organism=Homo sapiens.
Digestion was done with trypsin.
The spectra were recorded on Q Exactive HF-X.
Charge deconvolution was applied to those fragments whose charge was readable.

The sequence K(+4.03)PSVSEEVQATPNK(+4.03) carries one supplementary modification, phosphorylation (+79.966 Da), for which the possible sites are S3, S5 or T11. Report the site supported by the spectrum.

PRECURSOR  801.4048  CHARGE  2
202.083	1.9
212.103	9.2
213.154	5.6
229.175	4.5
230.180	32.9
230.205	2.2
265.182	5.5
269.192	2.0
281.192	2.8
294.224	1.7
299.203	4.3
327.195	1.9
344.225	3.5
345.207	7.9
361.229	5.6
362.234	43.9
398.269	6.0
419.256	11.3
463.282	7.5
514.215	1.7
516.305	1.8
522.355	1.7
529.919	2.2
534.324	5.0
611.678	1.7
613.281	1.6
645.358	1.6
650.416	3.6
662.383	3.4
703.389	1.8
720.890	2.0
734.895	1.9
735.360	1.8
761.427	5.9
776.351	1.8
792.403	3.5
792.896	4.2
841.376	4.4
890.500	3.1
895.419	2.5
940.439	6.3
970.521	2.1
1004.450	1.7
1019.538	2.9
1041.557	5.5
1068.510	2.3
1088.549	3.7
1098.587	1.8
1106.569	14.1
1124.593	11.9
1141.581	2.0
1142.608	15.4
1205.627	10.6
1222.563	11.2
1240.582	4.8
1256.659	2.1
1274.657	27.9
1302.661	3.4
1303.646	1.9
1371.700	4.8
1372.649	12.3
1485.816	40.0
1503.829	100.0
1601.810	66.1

y10 at 1106.569 and y11 at 1205.627 will fit S3 but will not fit S5. S3 fits y4 at 463.282, y10 at 1106.569 and y11 at 1205.627; the alternative, T11, fails to. S3 carries the modification: K(+4.03)PS(+79.97)VSEEVQATPNK(+4.03).

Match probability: 99%
Fragment annotation:
m/z 265.182: y2
m/z 362.234: y3
m/z 463.282: y4
m/z 534.324: y5
m/z 662.383: y6
m/z 890.500: y8
m/z 1019.538: y9
m/z 1106.569: y10
m/z 1205.627: y11
m/z 1372.649: y12
m/z 735.360: y13²⁺
m/z 230.180: b2
m/z 841.376: b7
m/z 940.439: b8
m/z 1068.510: b9
m/z 1240.582: b11
m/z 344.225: y3-H2O
m/z 345.207: y3-NH3
m/z 516.305: y5-H2O
m/z 645.358: y6-NH3
m/z 1088.549: y10-H2O
m/z 1274.657: y12-H3PO4
m/z 1371.700: y13-H3PO4
m/z 213.154: b2-NH3
m/z 299.203: b3-H3PO4
m/z 398.269: b4-H3PO4
m/z 970.521: b9-H3PO4
m/z 1041.557: b10-H3PO4
m/z 1142.608: b11-H3PO4
m/z 1222.563: b11-H2O
m/z 792.403: precursor-H2O²⁺
m/z 792.896: precursor-NH3²⁺
m/z 1601.810: precursor
m/z 212.103: int(PN)